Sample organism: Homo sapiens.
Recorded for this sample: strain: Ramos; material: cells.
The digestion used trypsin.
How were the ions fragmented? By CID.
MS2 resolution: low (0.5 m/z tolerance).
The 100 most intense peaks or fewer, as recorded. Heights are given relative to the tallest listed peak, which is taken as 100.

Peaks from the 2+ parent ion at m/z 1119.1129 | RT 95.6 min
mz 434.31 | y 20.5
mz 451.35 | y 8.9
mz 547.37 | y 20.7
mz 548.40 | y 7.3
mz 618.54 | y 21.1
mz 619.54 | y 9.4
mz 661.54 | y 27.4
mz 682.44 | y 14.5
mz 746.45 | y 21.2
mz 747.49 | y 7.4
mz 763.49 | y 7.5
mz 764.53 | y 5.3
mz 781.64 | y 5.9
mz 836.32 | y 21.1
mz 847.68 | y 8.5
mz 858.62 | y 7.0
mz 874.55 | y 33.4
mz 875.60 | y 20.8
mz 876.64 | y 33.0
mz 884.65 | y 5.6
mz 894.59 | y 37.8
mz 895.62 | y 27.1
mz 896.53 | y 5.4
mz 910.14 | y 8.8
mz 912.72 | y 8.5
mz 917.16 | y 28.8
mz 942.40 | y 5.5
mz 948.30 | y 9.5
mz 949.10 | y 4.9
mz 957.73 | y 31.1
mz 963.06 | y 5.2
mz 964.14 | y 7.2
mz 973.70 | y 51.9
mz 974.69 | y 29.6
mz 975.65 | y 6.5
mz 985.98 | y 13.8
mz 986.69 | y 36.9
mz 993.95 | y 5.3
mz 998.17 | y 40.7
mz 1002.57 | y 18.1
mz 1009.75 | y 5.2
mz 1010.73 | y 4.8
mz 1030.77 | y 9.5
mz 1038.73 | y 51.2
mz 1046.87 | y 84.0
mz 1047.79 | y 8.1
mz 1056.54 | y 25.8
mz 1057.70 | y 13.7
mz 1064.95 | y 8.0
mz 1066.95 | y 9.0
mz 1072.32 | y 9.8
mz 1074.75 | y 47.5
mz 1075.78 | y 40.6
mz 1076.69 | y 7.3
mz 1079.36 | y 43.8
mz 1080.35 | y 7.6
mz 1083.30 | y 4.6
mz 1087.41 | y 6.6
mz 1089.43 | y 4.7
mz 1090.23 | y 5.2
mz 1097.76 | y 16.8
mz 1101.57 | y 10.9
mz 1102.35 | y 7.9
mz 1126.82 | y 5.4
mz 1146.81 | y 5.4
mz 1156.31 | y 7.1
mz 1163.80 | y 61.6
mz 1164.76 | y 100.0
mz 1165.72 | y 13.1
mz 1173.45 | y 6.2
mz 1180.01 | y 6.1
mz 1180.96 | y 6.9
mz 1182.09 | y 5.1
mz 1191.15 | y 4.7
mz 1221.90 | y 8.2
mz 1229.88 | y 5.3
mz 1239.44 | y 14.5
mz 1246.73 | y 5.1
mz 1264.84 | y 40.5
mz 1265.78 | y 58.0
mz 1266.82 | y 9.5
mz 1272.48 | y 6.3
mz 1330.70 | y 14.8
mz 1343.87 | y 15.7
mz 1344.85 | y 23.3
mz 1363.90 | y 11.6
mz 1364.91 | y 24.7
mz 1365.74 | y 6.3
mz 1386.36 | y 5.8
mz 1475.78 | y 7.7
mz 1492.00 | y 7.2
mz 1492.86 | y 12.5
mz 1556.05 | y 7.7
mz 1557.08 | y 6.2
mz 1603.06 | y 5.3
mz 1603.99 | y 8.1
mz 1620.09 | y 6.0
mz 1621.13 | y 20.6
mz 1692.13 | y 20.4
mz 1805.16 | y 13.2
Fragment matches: 434.31: b1; 547.37: b2; 548.40: b2+i; 618.54: b3; 619.54: b3+i; 682.44: y6; 746.45: b4; 747.49: b4+i; 763.49: y7-18; 781.64: y7; 874.55: b5; 875.60: b5+i; 876.64: y8-18; 894.59: y8; 895.62: y8+i; 973.70: b6; 974.69: b6+i; 1009.75: y9; 1056.54: b7-18; 1074.75: b7; 1075.78: b7+i; 1146.81: y11-17; 1163.80: y11; 1246.73: y12-18; 1264.84: y12; 1343.87: b10; 1363.90: y13; 1492.00: y14; 1556.05: b12; 1557.08: b12+i; 1603.06: y15-17; 1620.09: y15
Proposed peptide: [+304.2071]-ELAQQVTPGDIVSTYGVR
Assignment confidence: 99%
Molecular formula: C92[13C]7H162N24[15N]2O32 | Calculated monoisotopic mass: 2236.2024 Da | Precursor mass error: +4.0 ppm | Explained intensity: 39% | Backbone bonds with an ion: 11 of 17 | From protein: Bromodomain-containing protein 7 (BRD7, Q9NPI1) | Residues: 595-612 | Species: Homo sapiens | Stretches of unproven order: P8-G9, S13-R18